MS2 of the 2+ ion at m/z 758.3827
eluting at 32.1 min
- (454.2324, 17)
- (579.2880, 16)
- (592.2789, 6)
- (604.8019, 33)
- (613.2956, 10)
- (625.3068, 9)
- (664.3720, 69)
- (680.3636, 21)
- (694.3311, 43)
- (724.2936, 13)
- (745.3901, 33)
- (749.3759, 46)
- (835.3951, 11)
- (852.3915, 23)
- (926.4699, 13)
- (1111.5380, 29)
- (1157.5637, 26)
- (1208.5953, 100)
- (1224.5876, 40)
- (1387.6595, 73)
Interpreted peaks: y4 at 454.2324 | y6 at 664.3720 | y13²⁺ at 694.3311 | p-H2O²⁺ at 749.3759 | b8 at 852.3915 | y8 at 926.4699 | y11 at 1111.5380 | y12 at 1224.5876 | y13 at 1387.6595
Shortlist:
1. KYP(ox)GGAFDPLGYSK, outside chance, 30%
2. something else, favoured, 70%
Observed mass: 1514.751 Da

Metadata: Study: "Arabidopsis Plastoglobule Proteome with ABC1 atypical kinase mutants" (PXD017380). Organism: Arabidopsis thaliana. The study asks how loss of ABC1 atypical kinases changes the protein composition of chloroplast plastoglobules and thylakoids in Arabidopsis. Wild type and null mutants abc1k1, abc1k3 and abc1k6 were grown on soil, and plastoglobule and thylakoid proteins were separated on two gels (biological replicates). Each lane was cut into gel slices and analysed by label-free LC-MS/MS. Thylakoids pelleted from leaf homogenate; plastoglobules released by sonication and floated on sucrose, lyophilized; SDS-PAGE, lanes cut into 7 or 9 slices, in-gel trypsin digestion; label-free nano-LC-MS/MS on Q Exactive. Proteolysis was carried out with trypsin. Instrument of acquisition: Q Exactive.